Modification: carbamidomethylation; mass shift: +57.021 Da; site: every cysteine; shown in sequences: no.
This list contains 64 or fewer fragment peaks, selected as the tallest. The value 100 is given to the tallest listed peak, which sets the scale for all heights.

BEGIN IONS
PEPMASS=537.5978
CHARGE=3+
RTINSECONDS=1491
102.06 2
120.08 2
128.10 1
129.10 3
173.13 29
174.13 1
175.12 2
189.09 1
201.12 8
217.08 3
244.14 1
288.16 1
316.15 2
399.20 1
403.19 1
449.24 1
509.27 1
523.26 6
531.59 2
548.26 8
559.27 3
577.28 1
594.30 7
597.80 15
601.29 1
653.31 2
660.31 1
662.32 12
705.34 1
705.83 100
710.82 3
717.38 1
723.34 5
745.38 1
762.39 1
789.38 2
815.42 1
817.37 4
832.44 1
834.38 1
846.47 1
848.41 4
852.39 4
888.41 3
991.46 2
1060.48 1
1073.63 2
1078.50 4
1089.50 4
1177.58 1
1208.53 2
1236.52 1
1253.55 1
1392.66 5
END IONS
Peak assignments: y1 +R 175.12, y4 +SNF 523.26, y5 +A 594.30, y6 +E 723.34, y7 +E 852.39, y9^2 +SR 548.26, y10^2 +V 597.80, y11^2 +E 662.32, y12^2 +S 705.83, y13^2 +L 762.39, b2 +SL 201.12, b3 +S 288.16, y5-17 577.28, y6-18 705.34, y7-18 834.38, y8-17 991.46, y9-17 1078.50, y10-17 1177.58, y11-18^2 653.31, y12-18 1392.66, a2 173.13, precursor-18^3 531.59, internal SE-28 189.09, internal SE 217.08, immonium F 120.08
Peptide candidates:
- SLSEVSREEASNFR, secure, 99%
PTMs: none
Formula: C66H107N21O26
Precursor mass error: +1.2 ppm
Share of listed intensity explained: 80%
Cleavages seen: 10 of 13

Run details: organism=Cyprinus carpio. Recorded for this sample: material: skin mucus; treatment: Ichthyophthirius multifiliis exposure by cohabitation; time: 1 day post-exposure; group: exposed 1 day. Protease: trypsin. Acquisition instrument: TripleTOF 5600.